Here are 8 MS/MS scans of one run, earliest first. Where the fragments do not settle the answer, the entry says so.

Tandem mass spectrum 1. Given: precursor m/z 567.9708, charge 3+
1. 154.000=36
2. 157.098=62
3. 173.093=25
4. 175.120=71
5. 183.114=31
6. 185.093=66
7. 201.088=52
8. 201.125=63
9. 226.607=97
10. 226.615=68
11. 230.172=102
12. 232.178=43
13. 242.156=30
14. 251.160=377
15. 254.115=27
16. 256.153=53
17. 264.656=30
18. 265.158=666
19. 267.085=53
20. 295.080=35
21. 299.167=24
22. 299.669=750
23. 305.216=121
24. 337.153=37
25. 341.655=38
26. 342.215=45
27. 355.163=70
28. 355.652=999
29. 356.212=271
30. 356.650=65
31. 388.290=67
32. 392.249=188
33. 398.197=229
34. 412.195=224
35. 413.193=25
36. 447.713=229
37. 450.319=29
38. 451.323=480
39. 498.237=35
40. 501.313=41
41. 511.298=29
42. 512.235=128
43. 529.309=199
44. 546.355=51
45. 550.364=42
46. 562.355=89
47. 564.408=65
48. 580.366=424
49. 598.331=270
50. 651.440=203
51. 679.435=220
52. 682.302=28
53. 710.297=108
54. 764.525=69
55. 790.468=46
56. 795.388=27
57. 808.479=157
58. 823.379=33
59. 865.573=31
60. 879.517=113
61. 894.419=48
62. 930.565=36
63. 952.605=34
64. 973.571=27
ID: (tmtpro)-SEPM(ox)EVEEK(tmtpro)
Conf.: very weak, 30%
Next best: (tmtpro)-SEPM(ox)EEVEK(tmtpro) (very weak, 20%)
Two adjacent residues could be the other way round.
Marked peaks (top candidate):
1. 154.000=36 (n/a)
2. 157.098=62 (n/a)
3. 173.093=25 (n/a)
4. 175.120=71 (n/a)
5. 183.114=31 (n/a)
6. 185.093=66 (n/a)
7. 201.088=52 (n/a)
8. 201.125=63 (n/a)
9. 226.607=97 (n/a)
10. 226.615=68 (n/a)
11. 230.172=102 (n/a)
12. 232.178=43 (n/a)
13. 242.156=30 (n/a)
14. 251.160=377 (n/a)
15. 254.115=27 (n/a)
16. 256.153=53 (n/a)
17. 264.656=30 (n/a)
18. 265.158=666 (n/a)
19. 267.085=53 (n/a)
20. 295.080=35 (n/a)
21. 299.167=24 (n/a)
22. 299.669=750 (n/a)
23. 305.216=121 (cleaved tag)
24. 337.153=37 (n/a)
25. 341.655=38 (n/a)
26. 342.215=45 (n/a)
27. 355.163=70 (n/a)
28. 355.652=999 (n/a)
29. 356.212=271 (n/a)
30. 356.650=65 (n/a)
31. 388.290=67 (n/a)
32. 392.249=188 (b(1))
33. 398.197=229 (n/a)
34. 412.195=224 (n/a)
35. 413.193=25 (n/a)
36. 447.713=229 (n/a)
37. 450.319=29 (n/a)
38. 451.323=480 (y(1))
39. 498.237=35 (n/a)
40. 501.313=41 (n/a)
41. 511.298=29 (n/a)
42. 512.235=128 (n/a)
43. 529.309=199 (n/a)
44. 546.355=51 (n/a)
45. 550.364=42 (n/a)
46. 562.355=89 (y(2)-18)
47. 564.408=65 (n/a)
48. 580.366=424 (y(2))
49. 598.331=270 (n/a)
50. 651.440=203 (n/a)
51. 679.435=220 (n/a)
52. 682.302=28 (n/a)
53. 710.297=108 (n/a)
54. 764.525=69 (n/a)
55. 790.468=46 (y(4)-18)
56. 795.388=27 (n/a)
57. 808.479=157 (y(4))
58. 823.379=33 (n/a)
59. 865.573=31 (n/a)
60. 879.517=113 (n/a)
61. 894.419=48 (b(5))
62. 930.565=36 (n/a)
63. 952.605=34 (n/a)
64. 973.571=27 (n/a)

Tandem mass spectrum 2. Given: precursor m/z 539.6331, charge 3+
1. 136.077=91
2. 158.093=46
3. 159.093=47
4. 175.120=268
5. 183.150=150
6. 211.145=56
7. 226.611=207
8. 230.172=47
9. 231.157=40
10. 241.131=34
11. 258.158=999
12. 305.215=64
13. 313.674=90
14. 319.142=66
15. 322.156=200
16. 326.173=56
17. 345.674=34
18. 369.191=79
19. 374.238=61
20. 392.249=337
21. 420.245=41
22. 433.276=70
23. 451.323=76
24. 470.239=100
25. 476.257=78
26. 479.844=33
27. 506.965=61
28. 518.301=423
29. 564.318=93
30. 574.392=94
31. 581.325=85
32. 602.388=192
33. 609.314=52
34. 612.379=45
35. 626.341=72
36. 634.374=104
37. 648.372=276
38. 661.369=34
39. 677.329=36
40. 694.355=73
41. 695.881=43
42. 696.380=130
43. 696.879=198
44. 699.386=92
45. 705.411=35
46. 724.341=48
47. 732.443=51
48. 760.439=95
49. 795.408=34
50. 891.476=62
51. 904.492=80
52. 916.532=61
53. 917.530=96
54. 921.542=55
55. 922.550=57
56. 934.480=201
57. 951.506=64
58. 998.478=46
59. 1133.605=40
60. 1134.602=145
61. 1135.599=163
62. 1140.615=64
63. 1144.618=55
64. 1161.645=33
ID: (tmtpro)-SPIPLDRPDM(ox)R
Conf.: moderate, 65%
Marked peaks:
1. 136.077=91 (n/a)
2. 158.093=46 (y(1)-17)
3. 159.093=47 (n/a)
4. 175.120=268 (y(1))
5. 183.150=150 (n/a)
6. 211.145=56 (n/a)
7. 226.611=207 (n/a)
8. 230.172=47 (n/a)
9. 231.157=40 (n/a)
10. 241.131=34 (n/a)
11. 258.158=999 (y(2)-64)
12. 305.215=64 (cleaved tag)
13. 313.674=90 (y(5)-64(2+))
14. 319.142=66 (n/a)
15. 322.156=200 (y(2))
16. 326.173=56 (int PLD)
17. 345.674=34 (y(5)(2+))
18. 369.191=79 (int DRP)
19. 374.238=61 (n/a)
20. 392.249=337 (b(1))
21. 420.245=41 (n/a)
22. 433.276=70 (n/a)
23. 451.323=76 (n/a)
24. 470.239=100 (y(4)-64)
25. 476.257=78 (n/a)
26. 479.844=33 (n/a)
27. 506.965=61 (n/a)
28. 518.301=423 (p-64(3+))
29. 564.318=93 (n/a)
30. 574.392=94 (a(3))
31. 581.325=85 (n/a)
32. 602.388=192 (b(3))
33. 609.314=52 (n/a)
34. 612.379=45 (n/a)
35. 626.341=72 (y(5)-64)
36. 634.374=104 (n/a)
37. 648.372=276 (b(9)(2+))
38. 661.369=34 (n/a)
39. 677.329=36 (n/a)
40. 694.355=73 (int PLDRPD)
41. 695.881=43 (n/a)
42. 696.380=130 (n/a)
43. 696.879=198 (n/a)
44. 699.386=92 (n/a)
45. 705.411=35 (n/a)
46. 724.341=48 (n/a)
47. 732.443=51 (n/a)
48. 760.439=95 (n/a)
49. 795.408=34 (n/a)
50. 891.476=62 (n/a)
51. 904.492=80 (n/a)
52. 916.532=61 (n/a)
53. 917.530=96 (n/a)
54. 921.542=55 (n/a)
55. 922.550=57 (n/a)
56. 934.480=201 (n/a)
57. 951.506=64 (y(8)-64)
58. 998.478=46 (y(8)-17)
59. 1133.605=40 (n/a)
60. 1134.602=145 (n/a)
61. 1135.599=163 (n/a)
62. 1140.615=64 (n/a)
63. 1144.618=55 (n/a)
64. 1161.645=33 (y(10)-64)

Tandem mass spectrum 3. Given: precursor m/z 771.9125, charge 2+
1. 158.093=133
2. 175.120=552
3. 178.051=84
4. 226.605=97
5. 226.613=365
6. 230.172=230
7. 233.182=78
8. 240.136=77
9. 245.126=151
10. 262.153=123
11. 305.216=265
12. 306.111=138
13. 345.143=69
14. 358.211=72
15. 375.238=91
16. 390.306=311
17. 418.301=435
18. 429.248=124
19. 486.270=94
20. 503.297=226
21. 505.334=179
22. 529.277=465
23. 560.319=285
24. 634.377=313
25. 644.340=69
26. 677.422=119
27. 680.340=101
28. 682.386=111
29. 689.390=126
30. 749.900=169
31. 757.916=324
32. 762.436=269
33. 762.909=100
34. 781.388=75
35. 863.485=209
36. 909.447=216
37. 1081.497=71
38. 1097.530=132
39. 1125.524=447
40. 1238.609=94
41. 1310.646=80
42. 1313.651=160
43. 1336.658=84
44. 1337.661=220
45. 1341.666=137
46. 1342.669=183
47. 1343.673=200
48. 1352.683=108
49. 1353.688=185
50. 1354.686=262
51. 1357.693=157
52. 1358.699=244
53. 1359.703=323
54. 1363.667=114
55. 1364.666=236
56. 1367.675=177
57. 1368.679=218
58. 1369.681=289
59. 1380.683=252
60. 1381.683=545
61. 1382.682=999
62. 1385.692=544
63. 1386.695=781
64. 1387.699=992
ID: (tmtpro)-LTENDFSGLSR
Conf.: moderate, 75%
Marked peaks:
1. 158.093=133 (y(1)-17)
2. 175.120=552 (y(1))
3. 178.051=84 (n/a)
4. 226.605=97 (n/a)
5. 226.613=365 (n/a)
6. 230.172=230 (n/a)
7. 233.182=78 (n/a)
8. 240.136=77 (n/a)
9. 245.126=151 (y(2)-17)
10. 262.153=123 (y(2))
11. 305.216=265 (cleaved tag)
12. 306.111=138 (n/a)
13. 345.143=69 (n/a)
14. 358.211=72 (y(3)-17)
15. 375.238=91 (y(3))
16. 390.306=311 (a(1))
17. 418.301=435 (b(1))
18. 429.248=124 (n/a)
19. 486.270=94 (n/a)
20. 503.297=226 (n/a)
21. 505.334=179 (n/a)
22. 529.277=465 (n/a)
23. 560.319=285 (n/a)
24. 634.377=313 (n/a)
25. 644.340=69 (n/a)
26. 677.422=119 (n/a)
27. 680.340=101 (n/a)
28. 682.386=111 (n/a)
29. 689.390=126 (n/a)
30. 749.900=169 (n/a)
31. 757.916=324 (n/a)
32. 762.436=269 (b(4))
33. 762.909=100 (p-18(2+))
34. 781.388=75 (y(7))
35. 863.485=209 (n/a)
36. 909.447=216 (n/a)
37. 1081.497=71 (n/a)
38. 1097.530=132 (n/a)
39. 1125.524=447 (y(10))
40. 1238.609=94 (n/a)
41. 1310.646=80 (n/a)
42. 1313.651=160 (n/a)
43. 1336.658=84 (n/a)
44. 1337.661=220 (n/a)
45. 1341.666=137 (n/a)
46. 1342.669=183 (n/a)
47. 1343.673=200 (n/a)
48. 1352.683=108 (n/a)
49. 1353.688=185 (n/a)
50. 1354.686=262 (n/a)
51. 1357.693=157 (n/a)
52. 1358.699=244 (n/a)
53. 1359.703=323 (n/a)
54. 1363.667=114 (n/a)
55. 1364.666=236 (n/a)
56. 1367.675=177 (n/a)
57. 1368.679=218 (n/a)
58. 1369.681=289 (n/a)
59. 1380.683=252 (n/a)
60. 1381.683=545 (n/a)
61. 1382.682=999 (n/a)
62. 1385.692=544 (n/a)
63. 1386.695=781 (n/a)
64. 1387.699=992 (n/a)

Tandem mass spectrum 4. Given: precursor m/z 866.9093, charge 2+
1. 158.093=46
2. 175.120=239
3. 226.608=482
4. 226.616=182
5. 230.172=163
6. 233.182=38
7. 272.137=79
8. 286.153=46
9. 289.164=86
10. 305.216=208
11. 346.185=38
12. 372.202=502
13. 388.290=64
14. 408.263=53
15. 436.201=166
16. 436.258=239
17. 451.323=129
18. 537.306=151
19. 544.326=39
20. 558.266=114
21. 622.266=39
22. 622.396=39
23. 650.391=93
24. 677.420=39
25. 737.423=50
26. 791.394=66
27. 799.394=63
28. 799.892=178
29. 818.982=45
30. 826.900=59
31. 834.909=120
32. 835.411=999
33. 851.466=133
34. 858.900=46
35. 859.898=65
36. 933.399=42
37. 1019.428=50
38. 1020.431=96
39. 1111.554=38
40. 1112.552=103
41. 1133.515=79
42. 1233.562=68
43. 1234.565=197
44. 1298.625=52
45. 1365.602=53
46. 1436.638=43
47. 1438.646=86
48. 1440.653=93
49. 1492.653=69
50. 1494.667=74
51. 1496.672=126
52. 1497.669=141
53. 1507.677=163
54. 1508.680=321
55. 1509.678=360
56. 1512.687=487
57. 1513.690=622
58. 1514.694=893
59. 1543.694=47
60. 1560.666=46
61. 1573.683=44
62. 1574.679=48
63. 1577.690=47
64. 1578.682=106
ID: (tmtpro)-MTISNMEADM(ox)NR
Conf.: strong, 90%
Marked peaks:
1. 158.093=46 (y(1)-17)
2. 175.120=239 (y(1))
3. 226.608=482 (n/a)
4. 226.616=182 (n/a)
5. 230.172=163 (n/a)
6. 233.182=38 (n/a)
7. 272.137=79 (y(2)-17)
8. 286.153=46 (n/a)
9. 289.164=86 (y(2))
10. 305.216=208 (cleaved tag)
11. 346.185=38 (n/a)
12. 372.202=502 (y(3)-64)
13. 388.290=64 (n/a)
14. 408.263=53 (a(1))
15. 436.201=166 (y(3))
16. 436.258=239 (b(1))
17. 451.323=129 (n/a)
18. 537.306=151 (b(2))
19. 544.326=39 (n/a)
20. 558.266=114 (y(5)-64)
21. 622.266=39 (y(5))
22. 622.396=39 (a(3))
23. 650.391=93 (b(3))
24. 677.420=39 (n/a)
25. 737.423=50 (b(4))
26. 791.394=66 (n/a)
27. 799.394=63 (n/a)
28. 799.892=178 (n/a)
29. 818.982=45 (n/a)
30. 826.900=59 (n/a)
31. 834.909=120 (p-64(2+))
32. 835.411=999 (n/a)
33. 851.466=133 (b(5))
34. 858.900=46 (n/a)
35. 859.898=65 (n/a)
36. 933.399=42 (n/a)
37. 1019.428=50 (y(9)-64)
38. 1020.431=96 (n/a)
39. 1111.554=38 (b(7))
40. 1112.552=103 (n/a)
41. 1133.515=79 (n/a)
42. 1233.562=68 (y(11)-64)
43. 1234.565=197 (n/a)
44. 1298.625=52 (n/a)
45. 1365.602=53 (n/a)
46. 1436.638=43 (n/a)
47. 1438.646=86 (n/a)
48. 1440.653=93 (n/a)
49. 1492.653=69 (n/a)
50. 1494.667=74 (n/a)
51. 1496.672=126 (n/a)
52. 1497.669=141 (n/a)
53. 1507.677=163 (n/a)
54. 1508.680=321 (n/a)
55. 1509.678=360 (n/a)
56. 1512.687=487 (n/a)
57. 1513.690=622 (n/a)
58. 1514.694=893 (n/a)
59. 1543.694=47 (n/a)
60. 1560.666=46 (n/a)
61. 1573.683=44 (n/a)
62. 1574.679=48 (n/a)
63. 1577.690=47 (n/a)
64. 1578.682=106 (n/a)

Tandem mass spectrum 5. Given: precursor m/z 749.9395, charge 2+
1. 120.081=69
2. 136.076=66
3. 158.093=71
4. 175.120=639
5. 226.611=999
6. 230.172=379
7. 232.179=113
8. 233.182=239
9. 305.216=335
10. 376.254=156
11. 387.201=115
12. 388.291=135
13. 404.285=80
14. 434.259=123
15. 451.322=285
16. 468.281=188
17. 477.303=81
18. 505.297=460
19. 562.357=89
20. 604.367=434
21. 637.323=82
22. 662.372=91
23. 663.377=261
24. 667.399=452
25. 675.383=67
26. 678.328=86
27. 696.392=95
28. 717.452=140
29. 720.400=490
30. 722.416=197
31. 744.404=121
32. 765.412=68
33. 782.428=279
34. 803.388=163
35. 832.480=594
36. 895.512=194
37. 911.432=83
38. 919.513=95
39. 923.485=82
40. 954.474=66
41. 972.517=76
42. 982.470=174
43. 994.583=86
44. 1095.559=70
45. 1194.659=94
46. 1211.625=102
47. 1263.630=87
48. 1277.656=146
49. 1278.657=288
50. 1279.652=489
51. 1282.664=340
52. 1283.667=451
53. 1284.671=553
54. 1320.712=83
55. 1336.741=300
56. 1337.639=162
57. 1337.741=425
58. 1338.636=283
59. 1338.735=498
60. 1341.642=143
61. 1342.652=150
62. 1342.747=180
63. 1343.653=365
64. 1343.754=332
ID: (tmtpro)-IEGIDSEK(tmtpro)
Conf.: weak, 60%
Marked peaks:
1. 120.081=69 (n/a)
2. 136.076=66 (n/a)
3. 158.093=71 (n/a)
4. 175.120=639 (n/a)
5. 226.611=999 (n/a)
6. 230.172=379 (n/a)
7. 232.179=113 (n/a)
8. 233.182=239 (n/a)
9. 305.216=335 (cleaved tag)
10. 376.254=156 (n/a)
11. 387.201=115 (n/a)
12. 388.291=135 (n/a)
13. 404.285=80 (n/a)
14. 434.259=123 (n/a)
15. 451.322=285 (y(1))
16. 468.281=188 (n/a)
17. 477.303=81 (n/a)
18. 505.297=460 (n/a)
19. 562.357=89 (y(2)-18)
20. 604.367=434 (b(3))
21. 637.323=82 (n/a)
22. 662.372=91 (n/a)
23. 663.377=261 (n/a)
24. 667.399=452 (y(3))
25. 675.383=67 (n/a)
26. 678.328=86 (n/a)
27. 696.392=95 (n/a)
28. 717.452=140 (b(4))
29. 720.400=490 (n/a)
30. 722.416=197 (n/a)
31. 744.404=121 (n/a)
32. 765.412=68 (n/a)
33. 782.428=279 (y(4))
34. 803.388=163 (n/a)
35. 832.480=594 (b(5))
36. 895.512=194 (y(5))
37. 911.432=83 (n/a)
38. 919.513=95 (b(6))
39. 923.485=82 (n/a)
40. 954.474=66 (n/a)
41. 972.517=76 (n/a)
42. 982.470=174 (n/a)
43. 994.583=86 (n/a)
44. 1095.559=70 (n/a)
45. 1194.659=94 (n/a)
46. 1211.625=102 (n/a)
47. 1263.630=87 (n/a)
48. 1277.656=146 (n/a)
49. 1278.657=288 (n/a)
50. 1279.652=489 (n/a)
51. 1282.664=340 (n/a)
52. 1283.667=451 (n/a)
53. 1284.671=553 (n/a)
54. 1320.712=83 (n/a)
55. 1336.741=300 (n/a)
56. 1337.639=162 (n/a)
57. 1337.741=425 (n/a)
58. 1338.636=283 (n/a)
59. 1338.735=498 (n/a)
60. 1341.642=143 (n/a)
61. 1342.652=150 (n/a)
62. 1342.747=180 (n/a)
63. 1343.653=365 (n/a)
64. 1343.754=332 (n/a)

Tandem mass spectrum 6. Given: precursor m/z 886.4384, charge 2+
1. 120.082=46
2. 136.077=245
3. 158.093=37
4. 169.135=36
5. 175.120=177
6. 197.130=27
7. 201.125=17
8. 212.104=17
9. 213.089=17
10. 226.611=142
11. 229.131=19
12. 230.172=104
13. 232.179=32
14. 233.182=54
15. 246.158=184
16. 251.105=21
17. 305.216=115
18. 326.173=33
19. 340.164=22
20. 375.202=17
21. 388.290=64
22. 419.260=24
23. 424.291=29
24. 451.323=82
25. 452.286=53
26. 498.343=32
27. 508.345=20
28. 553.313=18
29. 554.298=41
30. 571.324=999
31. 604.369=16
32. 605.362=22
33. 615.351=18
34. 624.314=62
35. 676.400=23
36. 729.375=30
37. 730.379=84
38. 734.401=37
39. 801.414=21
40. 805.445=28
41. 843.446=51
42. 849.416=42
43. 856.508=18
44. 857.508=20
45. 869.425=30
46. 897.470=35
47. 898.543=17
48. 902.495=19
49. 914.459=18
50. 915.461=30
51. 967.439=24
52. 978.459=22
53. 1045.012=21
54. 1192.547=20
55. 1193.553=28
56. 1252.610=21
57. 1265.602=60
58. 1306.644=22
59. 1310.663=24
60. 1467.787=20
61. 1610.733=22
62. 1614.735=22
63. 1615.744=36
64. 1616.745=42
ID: (tmtpro)-SDGGLAPMDAFSGSR
Conf.: moderate, 75%
Marked peaks:
1. 120.082=46 (imm F)
2. 136.077=245 (n/a)
3. 158.093=37 (y(1)-17)
4. 169.135=36 (n/a)
5. 175.120=177 (y(1))
6. 197.130=27 (n/a)
7. 201.125=17 (n/a)
8. 212.104=17 (n/a)
9. 213.089=17 (n/a)
10. 226.611=142 (n/a)
11. 229.131=19 (n/a)
12. 230.172=104 (n/a)
13. 232.179=32 (n/a)
14. 233.182=54 (n/a)
15. 246.158=184 (n/a)
16. 251.105=21 (n/a)
17. 305.216=115 (cleaved tag)
18. 326.173=33 (n/a)
19. 340.164=22 (n/a)
20. 375.202=17 (n/a)
21. 388.290=64 (n/a)
22. 419.260=24 (n/a)
23. 424.291=29 (n/a)
24. 451.323=82 (n/a)
25. 452.286=53 (n/a)
26. 498.343=32 (n/a)
27. 508.345=20 (n/a)
28. 553.313=18 (n/a)
29. 554.298=41 (n/a)
30. 571.324=999 (n/a)
31. 604.369=16 (n/a)
32. 605.362=22 (n/a)
33. 615.351=18 (n/a)
34. 624.314=62 (y(6))
35. 676.400=23 (n/a)
36. 729.375=30 (n/a)
37. 730.379=84 (n/a)
38. 734.401=37 (b(5))
39. 801.414=21 (n/a)
40. 805.445=28 (b(6))
41. 843.446=51 (n/a)
42. 849.416=42 (n/a)
43. 856.508=18 (n/a)
44. 857.508=20 (n/a)
45. 869.425=30 (n/a)
46. 897.470=35 (n/a)
47. 898.543=17 (n/a)
48. 902.495=19 (b(7))
49. 914.459=18 (n/a)
50. 915.461=30 (n/a)
51. 967.439=24 (y(9))
52. 978.459=22 (n/a)
53. 1045.012=21 (n/a)
54. 1192.547=20 (n/a)
55. 1193.553=28 (n/a)
56. 1252.610=21 (n/a)
57. 1265.602=60 (y(13))
58. 1306.644=22 (n/a)
59. 1310.663=24 (n/a)
60. 1467.787=20 (n/a)
61. 1610.733=22 (n/a)
62. 1614.735=22 (n/a)
63. 1615.744=36 (n/a)
64. 1616.745=42 (n/a)

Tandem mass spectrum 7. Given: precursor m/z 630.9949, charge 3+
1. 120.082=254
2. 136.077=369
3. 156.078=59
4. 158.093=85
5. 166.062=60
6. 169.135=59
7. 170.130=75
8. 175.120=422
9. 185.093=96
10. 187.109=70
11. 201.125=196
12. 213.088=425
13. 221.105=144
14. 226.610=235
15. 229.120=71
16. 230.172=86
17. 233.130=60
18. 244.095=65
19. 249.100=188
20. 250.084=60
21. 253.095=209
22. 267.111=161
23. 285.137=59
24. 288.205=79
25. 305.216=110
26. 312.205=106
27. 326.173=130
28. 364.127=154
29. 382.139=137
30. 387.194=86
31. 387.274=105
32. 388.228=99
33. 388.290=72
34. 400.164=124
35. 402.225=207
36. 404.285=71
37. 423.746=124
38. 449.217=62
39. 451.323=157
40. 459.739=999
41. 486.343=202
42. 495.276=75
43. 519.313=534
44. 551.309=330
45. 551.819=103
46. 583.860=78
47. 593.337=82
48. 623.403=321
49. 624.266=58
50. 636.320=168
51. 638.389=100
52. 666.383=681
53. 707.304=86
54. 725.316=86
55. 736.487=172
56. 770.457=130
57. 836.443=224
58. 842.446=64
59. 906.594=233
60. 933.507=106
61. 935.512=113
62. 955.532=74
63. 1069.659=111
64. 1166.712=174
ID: (tmtpro)-DDTHYLLYIYDR
Conf.: weak, 55%
Marked peaks:
1. 120.082=254 (n/a)
2. 136.077=369 (imm Y)
3. 156.078=59 (n/a)
4. 158.093=85 (y(1)-17)
5. 166.062=60 (n/a)
6. 169.135=59 (n/a)
7. 170.130=75 (n/a)
8. 175.120=422 (y(1))
9. 185.093=96 (n/a)
10. 187.109=70 (n/a)
11. 201.125=196 (n/a)
12. 213.088=425 (n/a)
13. 221.105=144 (n/a)
14. 226.610=235 (n/a)
15. 229.120=71 (n/a)
16. 230.172=86 (n/a)
17. 233.130=60 (n/a)
18. 244.095=65 (n/a)
19. 249.100=188 (n/a)
20. 250.084=60 (n/a)
21. 253.095=209 (n/a)
22. 267.111=161 (n/a)
23. 285.137=59 (n/a)
24. 288.205=79 (n/a)
25. 305.216=110 (cleaved tag)
26. 312.205=106 (n/a)
27. 326.173=130 (n/a)
28. 364.127=154 (n/a)
29. 382.139=137 (n/a)
30. 387.194=86 (b(4)(2+))
31. 387.274=105 (n/a)
32. 388.228=99 (n/a)
33. 388.290=72 (n/a)
34. 400.164=124 (n/a)
35. 402.225=207 (n/a)
36. 404.285=71 (n/a)
37. 423.746=124 (n/a)
38. 449.217=62 (n/a)
39. 451.323=157 (n/a)
40. 459.739=999 (n/a)
41. 486.343=202 (n/a)
42. 495.276=75 (n/a)
43. 519.313=534 (n/a)
44. 551.309=330 (n/a)
45. 551.819=103 (n/a)
46. 583.860=78 (n/a)
47. 593.337=82 (n/a)
48. 623.403=321 (n/a)
49. 624.266=58 (n/a)
50. 636.320=168 (b(3))
51. 638.389=100 (n/a)
52. 666.383=681 (n/a)
53. 707.304=86 (n/a)
54. 725.316=86 (n/a)
55. 736.487=172 (n/a)
56. 770.457=130 (n/a)
57. 836.443=224 (n/a)
58. 842.446=64 (y(6))
59. 906.594=233 (n/a)
60. 933.507=106 (n/a)
61. 935.512=113 (n/a)
62. 955.532=74 (y(7))
63. 1069.659=111 (n/a)
64. 1166.712=174 (n/a)

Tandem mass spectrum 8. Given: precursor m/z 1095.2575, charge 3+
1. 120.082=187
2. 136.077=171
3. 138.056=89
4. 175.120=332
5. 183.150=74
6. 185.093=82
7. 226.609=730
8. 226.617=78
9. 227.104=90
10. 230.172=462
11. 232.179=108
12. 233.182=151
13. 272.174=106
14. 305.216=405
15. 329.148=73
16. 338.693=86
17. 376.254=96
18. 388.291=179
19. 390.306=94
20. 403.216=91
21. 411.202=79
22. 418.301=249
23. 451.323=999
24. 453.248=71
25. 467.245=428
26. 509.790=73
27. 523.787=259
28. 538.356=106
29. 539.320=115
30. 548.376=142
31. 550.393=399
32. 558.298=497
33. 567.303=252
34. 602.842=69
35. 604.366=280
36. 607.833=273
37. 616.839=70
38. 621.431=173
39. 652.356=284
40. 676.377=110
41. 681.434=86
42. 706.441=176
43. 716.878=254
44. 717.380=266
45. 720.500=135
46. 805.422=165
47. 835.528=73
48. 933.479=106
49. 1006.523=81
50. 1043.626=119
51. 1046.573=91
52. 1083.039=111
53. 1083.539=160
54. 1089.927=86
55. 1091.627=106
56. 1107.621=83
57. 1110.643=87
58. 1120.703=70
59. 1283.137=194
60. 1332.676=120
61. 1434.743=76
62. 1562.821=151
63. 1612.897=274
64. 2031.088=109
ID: (tmtpro)-LADAMAESPSRDVVGSGTDTALDVAVK(tmtpro)
Conf.: strong, 90%
Marked peaks:
1. 120.082=187 (n/a)
2. 136.077=171 (n/a)
3. 138.056=89 (n/a)
4. 175.120=332 (n/a)
5. 183.150=74 (n/a)
6. 185.093=82 (n/a)
7. 226.609=730 (n/a)
8. 226.617=78 (n/a)
9. 227.104=90 (n/a)
10. 230.172=462 (n/a)
11. 232.179=108 (n/a)
12. 233.182=151 (n/a)
13. 272.174=106 (n/a)
14. 305.216=405 (cleaved tag)
15. 329.148=73 (n/a)
16. 338.693=86 (n/a)
17. 376.254=96 (n/a)
18. 388.291=179 (n/a)
19. 390.306=94 (a(1))
20. 403.216=91 (n/a)
21. 411.202=79 (n/a)
22. 418.301=249 (b(1))
23. 451.323=999 (y(1))
24. 453.248=71 (n/a)
25. 467.245=428 (n/a)
26. 509.790=73 (n/a)
27. 523.787=259 (n/a)
28. 538.356=106 (n/a)
29. 539.320=115 (n/a)
30. 548.376=142 (n/a)
31. 550.393=399 (y(2))
32. 558.298=497 (n/a)
33. 567.303=252 (n/a)
34. 602.842=69 (n/a)
35. 604.366=280 (b(3))
36. 607.833=273 (n/a)
37. 616.839=70 (n/a)
38. 621.431=173 (y(3))
39. 652.356=284 (n/a)
40. 676.377=110 (n/a)
41. 681.434=86 (n/a)
42. 706.441=176 (n/a)
43. 716.878=254 (n/a)
44. 717.380=266 (b(11)(2+))
45. 720.500=135 (y(4))
46. 805.422=165 (n/a)
47. 835.528=73 (y(5))
48. 933.479=106 (n/a)
49. 1006.523=81 (b(7))
50. 1043.626=119 (n/a)
51. 1046.573=91 (n/a)
52. 1083.039=111 (n/a)
53. 1083.539=160 (n/a)
54. 1089.927=86 (n/a)
55. 1091.627=106 (n/a)
56. 1107.621=83 (n/a)
57. 1110.643=87 (n/a)
58. 1120.703=70 (y(8))
59. 1283.137=194 (n/a)
60. 1332.676=120 (n/a)
61. 1434.743=76 (n/a)
62. 1562.821=151 (n/a)
63. 1612.897=274 (n/a)
64. 2031.088=109 (n/a)

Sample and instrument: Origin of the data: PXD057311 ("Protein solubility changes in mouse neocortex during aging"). Sample from Mus musculus. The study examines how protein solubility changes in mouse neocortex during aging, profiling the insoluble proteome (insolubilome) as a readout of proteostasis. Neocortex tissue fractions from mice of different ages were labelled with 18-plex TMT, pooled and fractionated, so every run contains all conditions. Neocortex tissue fractions run on short gels, in-gel trypsin digestion, TMT 18-plex labelling, pooling, basic pH reverse phase fractionation, nano C18 LC-MS/MS (90 min gradient) in data-dependent HCD mode on an Orbitrap. Recorded for this sample: run type: fraction series; material: neocortex; fraction: basic pH fraction 64. The enzyme used for digestion was trypsin. Fragmentation: HCD; instrument: Orbitrap Exploris 480.